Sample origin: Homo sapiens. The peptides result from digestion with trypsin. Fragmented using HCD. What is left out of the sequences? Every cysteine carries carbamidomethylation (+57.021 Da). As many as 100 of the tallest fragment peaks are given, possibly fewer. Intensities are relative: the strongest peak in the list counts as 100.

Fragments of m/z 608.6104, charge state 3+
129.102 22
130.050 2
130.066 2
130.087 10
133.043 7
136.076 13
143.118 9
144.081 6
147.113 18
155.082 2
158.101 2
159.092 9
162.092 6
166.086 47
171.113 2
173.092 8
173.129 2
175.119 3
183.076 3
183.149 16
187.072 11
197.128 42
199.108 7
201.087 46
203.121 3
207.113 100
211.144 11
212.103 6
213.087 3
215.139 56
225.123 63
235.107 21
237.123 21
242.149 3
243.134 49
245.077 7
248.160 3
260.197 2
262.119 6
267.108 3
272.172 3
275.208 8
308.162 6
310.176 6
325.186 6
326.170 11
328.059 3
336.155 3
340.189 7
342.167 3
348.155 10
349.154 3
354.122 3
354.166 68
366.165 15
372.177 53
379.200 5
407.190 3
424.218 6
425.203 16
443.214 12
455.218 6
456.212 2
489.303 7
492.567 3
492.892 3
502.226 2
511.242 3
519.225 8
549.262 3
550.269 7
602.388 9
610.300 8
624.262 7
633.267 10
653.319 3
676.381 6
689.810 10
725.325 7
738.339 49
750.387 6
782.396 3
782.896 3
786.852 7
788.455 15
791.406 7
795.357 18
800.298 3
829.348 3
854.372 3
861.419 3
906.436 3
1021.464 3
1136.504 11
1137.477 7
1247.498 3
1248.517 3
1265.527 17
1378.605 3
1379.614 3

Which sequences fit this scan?
SFNPLEDDDDCQIKK (prob. 0.99)

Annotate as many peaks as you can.
y1 +K (147.113), y2 +K (275.208), y5 +CQI (676.381), y6 +D (791.406), y7 +D (906.436), y8 +D (1021.464), y8++ (511.242), y9 +D (1136.504), y10 +E (1265.527), y10++ (633.267), y11 +L (1378.605), y11++ (689.810), y12++ +P (738.339), y13++ +N (795.357), b2 +SF (235.107), b3 +N (349.154), y1-H2O (129.102), y1-NH3 (130.087), y8-H2O++ (502.226), y10-NH3 (1248.517), y10-H2O++ (624.262), y13-NH3++ (786.852), a2 (207.113), int NPL (325.186), int PLE (340.189), C(cam) immonium (133.043), y11 13C (1379.614)